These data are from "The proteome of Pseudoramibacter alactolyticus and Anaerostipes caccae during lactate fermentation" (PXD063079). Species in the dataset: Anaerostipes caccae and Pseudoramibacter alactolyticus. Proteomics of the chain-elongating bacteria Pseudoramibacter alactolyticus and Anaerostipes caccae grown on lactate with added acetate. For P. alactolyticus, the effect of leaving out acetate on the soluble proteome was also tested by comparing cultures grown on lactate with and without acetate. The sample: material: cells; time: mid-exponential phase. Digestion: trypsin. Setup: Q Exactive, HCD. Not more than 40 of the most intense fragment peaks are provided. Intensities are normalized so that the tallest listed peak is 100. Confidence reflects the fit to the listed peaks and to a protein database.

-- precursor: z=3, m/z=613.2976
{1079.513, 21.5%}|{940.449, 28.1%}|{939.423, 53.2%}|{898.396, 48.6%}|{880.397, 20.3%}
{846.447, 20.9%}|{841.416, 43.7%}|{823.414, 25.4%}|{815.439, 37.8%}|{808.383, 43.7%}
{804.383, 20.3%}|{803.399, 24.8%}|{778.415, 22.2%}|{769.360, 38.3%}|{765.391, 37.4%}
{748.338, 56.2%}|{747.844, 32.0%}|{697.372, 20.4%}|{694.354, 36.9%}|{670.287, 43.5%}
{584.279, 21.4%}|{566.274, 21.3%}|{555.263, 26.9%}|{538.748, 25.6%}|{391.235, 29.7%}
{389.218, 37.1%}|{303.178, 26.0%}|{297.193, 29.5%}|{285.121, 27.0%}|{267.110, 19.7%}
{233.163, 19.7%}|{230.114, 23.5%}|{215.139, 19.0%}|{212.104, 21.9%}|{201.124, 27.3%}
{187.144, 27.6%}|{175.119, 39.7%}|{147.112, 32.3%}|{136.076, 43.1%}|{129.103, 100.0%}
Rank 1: EGIHFISGVEVDC[Carbamidomethyl]TFK [99%]
Modifications: carbamidomethylation on C13
Elemental formula: C82H124N20O26S
Precursor error: -0.4 ppm
Cleavages seen: 8 of 15
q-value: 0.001
Protein match: PHP domain protein (ANACAC_02841, B0MH79)
Location: 63-78
Organism: Anaerostipes caccae
Order not fixed by the main ion series: E1-F5, S7-G8, C13-F15
Assigned peaks: 129.103 [y1-18]; 898.396 [y7]; 841.416 [b8]; 670.287 [y5]; 769.360 [y6]; 147.112 [y1]; 555.263 [y4]; 823.414 [b8-18]; 584.279 [b5]; 566.274 [b5-18]; 697.372 [b6]; 880.397 [y7-18]